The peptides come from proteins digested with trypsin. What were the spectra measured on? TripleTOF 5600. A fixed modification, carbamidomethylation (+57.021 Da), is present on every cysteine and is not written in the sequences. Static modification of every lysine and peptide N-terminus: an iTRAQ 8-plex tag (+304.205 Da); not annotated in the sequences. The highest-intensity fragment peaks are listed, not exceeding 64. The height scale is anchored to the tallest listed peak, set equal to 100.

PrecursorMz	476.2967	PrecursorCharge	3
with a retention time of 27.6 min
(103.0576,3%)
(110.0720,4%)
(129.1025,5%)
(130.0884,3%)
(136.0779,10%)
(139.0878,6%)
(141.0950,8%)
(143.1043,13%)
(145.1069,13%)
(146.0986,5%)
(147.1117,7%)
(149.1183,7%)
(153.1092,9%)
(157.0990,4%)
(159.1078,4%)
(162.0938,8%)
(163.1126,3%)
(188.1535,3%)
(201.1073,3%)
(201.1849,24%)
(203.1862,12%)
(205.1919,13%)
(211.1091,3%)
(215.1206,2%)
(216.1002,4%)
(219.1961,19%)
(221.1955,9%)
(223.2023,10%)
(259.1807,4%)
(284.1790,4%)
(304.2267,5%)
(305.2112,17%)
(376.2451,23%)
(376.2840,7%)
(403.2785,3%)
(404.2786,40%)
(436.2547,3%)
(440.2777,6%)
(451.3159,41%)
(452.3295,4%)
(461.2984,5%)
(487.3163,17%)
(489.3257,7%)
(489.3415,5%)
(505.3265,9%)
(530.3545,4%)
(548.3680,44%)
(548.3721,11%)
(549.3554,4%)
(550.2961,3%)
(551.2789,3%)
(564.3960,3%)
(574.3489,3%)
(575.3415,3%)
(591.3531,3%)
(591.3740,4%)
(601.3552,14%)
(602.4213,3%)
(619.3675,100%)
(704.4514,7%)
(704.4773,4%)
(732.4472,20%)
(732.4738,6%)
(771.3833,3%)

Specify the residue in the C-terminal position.
K, lysine.

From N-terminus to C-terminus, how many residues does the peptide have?
7 residues.

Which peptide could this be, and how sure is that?
VTNIFPK
P(correct): 99%

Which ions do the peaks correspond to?
  619.37 b3
  451.32 y1
  404.28 b1
  732.45 b4
  487.32 b2-H2O
  305.21 cleaved tag
  601.36 b3-H2O
  548.37 y2
  505.33 b2
  376.28 a1
  530.35 y2-H2O
  591.37 a3